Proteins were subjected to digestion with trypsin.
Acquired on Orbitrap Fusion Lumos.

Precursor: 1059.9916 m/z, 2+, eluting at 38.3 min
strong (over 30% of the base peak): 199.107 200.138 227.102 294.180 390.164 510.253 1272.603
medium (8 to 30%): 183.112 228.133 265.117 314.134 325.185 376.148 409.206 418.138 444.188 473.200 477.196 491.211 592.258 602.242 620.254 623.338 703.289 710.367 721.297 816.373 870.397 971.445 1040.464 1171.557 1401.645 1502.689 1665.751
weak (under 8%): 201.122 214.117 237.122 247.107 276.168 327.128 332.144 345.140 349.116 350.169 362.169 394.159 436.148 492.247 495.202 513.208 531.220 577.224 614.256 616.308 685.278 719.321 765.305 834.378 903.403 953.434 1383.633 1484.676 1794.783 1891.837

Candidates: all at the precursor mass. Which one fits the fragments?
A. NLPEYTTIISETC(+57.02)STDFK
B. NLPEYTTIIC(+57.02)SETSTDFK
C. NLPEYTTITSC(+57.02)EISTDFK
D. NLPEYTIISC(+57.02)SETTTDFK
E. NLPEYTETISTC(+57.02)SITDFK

Option E: NLPEYTETISTC(+57.02)SITDFK. b and y ions with a match: 10 for A, 10 for B, 11 for C, 10 for D and 16 for E.

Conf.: 0.99
Annotated peaks:
internal IS-H2O: 183.112
internal PE-CO: 199.107
a2+: 200.138
internal IS: 201.122
internal PE: 227.102
b2+: 228.133
internal YT-CO: 237.122
internal YT-H2O: 247.107
internal YT: 265.117
y2-H2O+: 276.168
y2+: 294.180
internal TET-H2O: 314.134
b3+: 325.185
internal TET: 332.144
internal STC(+57.02): 349.116
internal EYT-H2O: 376.148
internal PEY: 390.164
internal EYT: 394.159
y3+: 409.206
internal STC(+57.02)S: 436.148
internal PEYT: 491.211
y4-H2O+: 492.247
internal YTET: 495.202
y4+: 510.253
internal PEYTE: 620.254
y5+: 623.338
y6+: 710.367
internal PEYTET: 721.297
y7+: 870.397
y8-H2O+: 953.434
y8+: 971.445
y9-H2O+: 1040.464
y10+: 1171.557
y11+: 1272.603
y12-H2O+: 1383.633
y12+: 1401.645
y13-H2O+: 1484.676
y13+: 1502.689
y14+: 1665.751
y15+: 1794.783
y16+: 1891.837